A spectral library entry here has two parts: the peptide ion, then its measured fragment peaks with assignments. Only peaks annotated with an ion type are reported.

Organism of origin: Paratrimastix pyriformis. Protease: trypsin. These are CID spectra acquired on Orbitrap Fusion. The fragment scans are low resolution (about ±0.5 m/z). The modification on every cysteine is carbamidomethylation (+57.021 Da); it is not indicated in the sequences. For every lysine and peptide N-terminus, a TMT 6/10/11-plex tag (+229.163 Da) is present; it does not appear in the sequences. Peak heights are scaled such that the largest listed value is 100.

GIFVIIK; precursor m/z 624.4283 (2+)
(259.33,5) a1;(287.27,30) b1;(372.33,40) a2;(376.27,79) y1;(377.29,5) y1 M+1;(400.32,61) b2;(401.25,3) b2 M+1;(489.27,69) y2;(490.15,7) y2 M+1;(519.32,10) a3;
(547.34,80) b3;(602.36,82) y3;(603.43,11) y3 M+1;(615.35,25) p-H2O²⁺;(618.39,14) a4;(646.33,64) b4;(647.44,7) b4 M+1;(701.43,49) y4;(702.42,5) y4 M+1;(759.57,79) b5;
(848.66,100) y5;(872.61,41) b6;(873.67,4) b6 M+1;(961.68,12) y6
Confidence: confident, 99%

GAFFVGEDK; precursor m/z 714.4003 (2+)
(330.20,9) a2;(358.36,24) b2 or y1-H2O;(376.26,72) y1;(477.35,10) a3;(491.30,28) y2;(505.22,31) b3;(620.34,6) y3;(624.33,11) a4;(652.34,54) b4;(677.28,66) y4;
(705.49,85) p-H2O²⁺;(723.39,9) a5;(751.44,37) b5;(776.40,33) y5;(808.49,7) b6;(923.42,32) y6;(937.53,28) b7;(1052.49,100) b8;(1053.31,12) b8 M+1;(1070.56,34) y7;
(1141.63,8) y8
Confidence: confident, 99%

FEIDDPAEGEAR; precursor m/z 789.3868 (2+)
(246.26,3) y2;(377.22,2) b1;(432.32,6) y4;(506.27,7) b2;(619.35,3) b3;(729.41,100) y7;(734.29,22) b4;(735.32,2) b4 M+1;(780.34,3) p-H2O²⁺;(844.43,13) y8;
(849.46,96) b5;(959.38,2) y9;(1017.46,2) b7;(1072.64,4) y10;(1146.73,7) b8;(1201.56,2) y11;(1332.69,5) b10
Confidence: confident, 99%

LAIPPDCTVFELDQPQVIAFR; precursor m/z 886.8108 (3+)
(322.31,5) y2;(343.27,7) b1;(376.24,6) y3-NH3;(393.23,25) y3;(394.20,7) y3 M+1;(414.33,12) b2;(499.35,6) a3;(506.25,17) y4;(507.19,6) y4 M+1;(527.30,100) b3;
(528.35,15) b3 M+1;(598.79,6) b9²⁺;(605.41,10) y5;(672.28,7) b10²⁺;(793.81,9) b12²⁺;(830.46,75) y7;(831.51,27) y7 M+1;(958.49,15) y8;(959.45,7) y8 M+1;(1027.79,7) b16²⁺;
(1073.55,21) y9;(1076.94,7) b17²⁺;(1133.63,13) b18²⁺;(1169.61,19) y10-NH3 or b19²⁺;(1315.60,7) y11;(1472.80,8) b11;(1829.05,9) b14;(1829.98,11) b14 M+1
Confidence: confident, 99%

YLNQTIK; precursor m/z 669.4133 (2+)
(359.26,2) y1-NH3;(365.23,13) a1;(376.30,49) y1;(377.16,4) y1 M+1;(393.23,42) b1;(394.17,2) b1 M+1;(478.32,9) a2;(489.29,22) y2;(490.35,3) y2 M+1;(506.36,32) b2;
(590.44,31) y3;(620.30,22) b3;(621.39,3) b3 M+1;(660.81,100) p-H2O²⁺;(700.37,4) y4-H2O;(718.43,16) y4;(720.40,5) a4;(748.34,22) b4;(749.36,2) b4 M+1;(815.55,7) y5-NH3;
(821.42,3) a5;(832.54,57) y5;(849.63,26) b5;(928.54,2) y6-NH3;(934.53,4) a6;(944.51,8) b6-H2O;(945.66,51) y6;(962.68,34) b6
Confidence: confident, 99%